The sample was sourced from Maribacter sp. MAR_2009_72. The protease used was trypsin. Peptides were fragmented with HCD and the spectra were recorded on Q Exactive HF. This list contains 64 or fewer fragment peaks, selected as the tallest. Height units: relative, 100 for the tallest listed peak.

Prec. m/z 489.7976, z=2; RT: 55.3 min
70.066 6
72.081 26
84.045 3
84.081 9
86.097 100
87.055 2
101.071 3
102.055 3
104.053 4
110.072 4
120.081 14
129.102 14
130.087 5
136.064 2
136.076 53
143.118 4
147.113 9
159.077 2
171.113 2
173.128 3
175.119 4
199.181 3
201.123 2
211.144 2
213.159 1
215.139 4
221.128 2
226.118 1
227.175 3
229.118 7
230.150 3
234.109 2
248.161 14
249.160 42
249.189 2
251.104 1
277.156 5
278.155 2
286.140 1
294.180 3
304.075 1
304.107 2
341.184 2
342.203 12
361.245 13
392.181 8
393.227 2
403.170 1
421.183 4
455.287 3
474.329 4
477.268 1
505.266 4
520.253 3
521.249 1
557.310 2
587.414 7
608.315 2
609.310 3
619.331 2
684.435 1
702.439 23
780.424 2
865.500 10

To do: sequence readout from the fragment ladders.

The precursor appears at m/z 489.7976 with charge 2+; its neutral mass is 977.581 Da.

y ladder, read from the C-terminal end, beginning with water plus a proton (19.018):
y1 147.113: +128.095 = K
y2 248.161: +101.048 = T
y3 361.245: +113.084 = L/I
y4 474.329: +113.084 = L/I
y5 587.414: +113.085 = L/I
y6 702.439: +115.025 = D
y7 865.500: +163.061 = Y
Beyond the last y ion, up to the whole peptide (MH+): 113.09 = L/I

Here is the b series, read from the N-terminus and starting from a proton (1.007):
b2 277.156: +276.149 = a gap, perhaps L/I + Y
b3 392.181: +115.025 = D
b4 505.266: +113.085 = L/I

The peptide that matches is LYDLILTK, with a calculated mass of 977.580 Da. The mass differences alone cannot distinguish L from I.

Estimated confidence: 99%
Annotation: 84.081 [imm(K-NH3)], 86.097 [imm(L/I)], 129.102 [y1-H2O], 130.087 [y1-NH3], 136.076 [imm(Y)], 147.113 [y1], 199.181 [int LI-CO], 201.123 [int DL-CO], 215.139 [int LT], 227.175 [int LI], 229.118 [int DL], 230.150 [y2-H2O], 248.161 [y2], 249.160 [a2], 277.156 [b2], 342.203 [int DLI], 361.245 [y3], 392.181 [b3], 455.287 [int DLIL], 474.329 [y4], 477.268 [a4], 505.266 [b4], 587.414 [y5], 684.435 [y6-H2O], 702.439 [y6], 865.500 [y7]